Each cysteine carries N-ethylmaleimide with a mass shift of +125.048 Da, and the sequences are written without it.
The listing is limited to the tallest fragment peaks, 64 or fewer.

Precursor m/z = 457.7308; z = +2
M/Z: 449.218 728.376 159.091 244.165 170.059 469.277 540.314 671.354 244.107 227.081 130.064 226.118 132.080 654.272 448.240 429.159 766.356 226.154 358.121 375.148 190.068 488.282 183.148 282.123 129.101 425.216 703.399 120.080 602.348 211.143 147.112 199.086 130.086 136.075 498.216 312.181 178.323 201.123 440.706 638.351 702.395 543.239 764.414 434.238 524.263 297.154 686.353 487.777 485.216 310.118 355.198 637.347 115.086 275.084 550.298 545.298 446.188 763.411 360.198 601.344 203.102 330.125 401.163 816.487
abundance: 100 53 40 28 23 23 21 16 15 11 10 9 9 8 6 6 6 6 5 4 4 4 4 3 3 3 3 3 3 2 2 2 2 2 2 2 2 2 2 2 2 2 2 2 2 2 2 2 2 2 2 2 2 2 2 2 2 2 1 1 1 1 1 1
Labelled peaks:
mz,ion
449.218,p-NH3^2
728.376,y7
159.091,imm(W)
244.165,y2
469.277,y4
540.314,y5
671.354,y6
244.107,b2
226.118,int(PQ)
654.272,b6-NH3
226.154,y2-H2O
375.148,b3
129.101,y1-H2O
147.112,y1
130.086,y1-NH3
543.239,b5
297.154,int(APQ)
355.198,y3-NH3
446.188,b4
Possible peptides:
  WGMAPQPK (very high, 99%)
Molecular formula: C42H63N11O10S; Calculated monoisotopic mass: 913.4480 Da; Share of listed intensity explained: 69%; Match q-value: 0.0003; Observed mass: 913.447 Da

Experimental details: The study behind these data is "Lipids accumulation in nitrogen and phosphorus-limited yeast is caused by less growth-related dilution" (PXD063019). Organisms in this study: Yarrowia lipolytica and Rhodotorula toruloides. Sample conditions: strain: IFO0880; material: cells; method: label-free data-dependent acquisition, Orbitrap Fusion Lumos. Cleaved with trypsin. Fragmented by HCD.